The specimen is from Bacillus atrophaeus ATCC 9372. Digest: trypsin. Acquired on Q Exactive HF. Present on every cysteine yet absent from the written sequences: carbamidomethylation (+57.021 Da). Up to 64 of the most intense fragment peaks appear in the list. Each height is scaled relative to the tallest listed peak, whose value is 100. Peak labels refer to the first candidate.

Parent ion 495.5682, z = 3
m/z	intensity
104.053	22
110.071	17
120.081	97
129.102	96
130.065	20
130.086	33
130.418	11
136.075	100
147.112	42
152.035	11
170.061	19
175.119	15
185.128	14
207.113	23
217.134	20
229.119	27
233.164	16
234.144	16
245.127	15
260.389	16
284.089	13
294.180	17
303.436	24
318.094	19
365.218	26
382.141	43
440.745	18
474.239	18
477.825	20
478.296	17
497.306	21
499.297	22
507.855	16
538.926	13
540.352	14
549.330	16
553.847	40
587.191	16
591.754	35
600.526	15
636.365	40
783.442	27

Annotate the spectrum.
y1 +K	147.112
y2 +F	294.180
y3 +A	365.218
y4 +L	478.296
y5 +A	549.330
y6 +S	636.365
y7 +F	783.442
y8^2+ +P	440.745
y1-H2O	129.102
y1-NH3	130.086
b6-H2O	587.191
imm F	120.081

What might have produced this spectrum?
ESSDDAPFSALAFK, probability 99%